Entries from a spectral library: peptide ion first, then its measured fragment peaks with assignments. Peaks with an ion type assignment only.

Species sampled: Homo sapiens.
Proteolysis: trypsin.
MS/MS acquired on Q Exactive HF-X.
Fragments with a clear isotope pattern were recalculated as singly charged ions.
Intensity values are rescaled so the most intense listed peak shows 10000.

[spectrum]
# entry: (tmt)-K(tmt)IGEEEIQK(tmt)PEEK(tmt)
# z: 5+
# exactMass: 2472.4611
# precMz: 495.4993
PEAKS
101.071 <1139> "Q immonium"
102.055 <818> "E immonium"
230.171 <10000> "whole tag"
294.219 <583> "b1²⁺"
366.212 <1041> "y4²⁺"
376.277 <2099> "y1"
379.271 <571> "b3²⁺"
443.793 <1351> "b4²⁺"
444.294 <1430> "b4²⁺+i"
505.320 <2180> "y2"
563.829 <713> "b6-H2O²⁺"
581.695 <1172> "b9³⁺"
600.357 <513> "y6-NH3²⁺"
634.363 <610> "y3"
731.416 <2366> "y4"
1015.622 <6518> "b5"
1088.676 <3822> "y5"
1116.669 <3990> "a6"
1144.666 <8105> "b6"
1216.734 <2105> "y6"
Chance of being right: 99%

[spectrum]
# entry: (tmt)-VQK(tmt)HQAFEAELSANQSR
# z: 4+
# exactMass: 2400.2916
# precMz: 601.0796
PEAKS
101.071 <970> "Q immonium"
102.055 <1021> "E immonium"
110.072 <1541> "H immonium"
112.087 <307> "R-NH3 immonium"
120.081 <1215> "F immonium"
158.093 <573> "y1-NH3"
159.077 <423> "int(SA)"
175.119 <2175> "y1"
201.088 <449> "int(EA)"
230.171 <2913> "whole tag"
243.110 <426> "int(NQ)"
262.152 <499> "y2"
277.119 <370> "int(FE)"
329.240 <529> "b1"
348.156 <338> "int(AFE)"
390.210 <390> "y3"
457.299 <305> "b2"
487.227 <449> "y4-NH3"
504.254 <1412> "y4"
575.291 <1858> "y5"
662.323 <4739> "y6"
775.408 <1707> "y7"
786.562 <676> "a3"
814.557 <2395> "b3"
904.451 <757> "y8"
923.621 <3083> "a4"
951.616 <7021> "b4"
975.489 <617> "y9"
1051.680 <2357> "a5"
1079.675 <10000> "b5"
1122.718 <1041> "a6"
1133.688 <334> "b6-NH3"
1150.712 <8237> "b6"
1269.787 <2388> "a7"
1297.782 <2524> "b7"
1398.830 <1310> "a8"
1409.799 <412> "b8-NH3"
1426.825 <5620> "b8"
1497.861 <2742> "b9"
1598.909 <426> "a10"
1626.905 <1559> "b10"
Chance of being right: 99%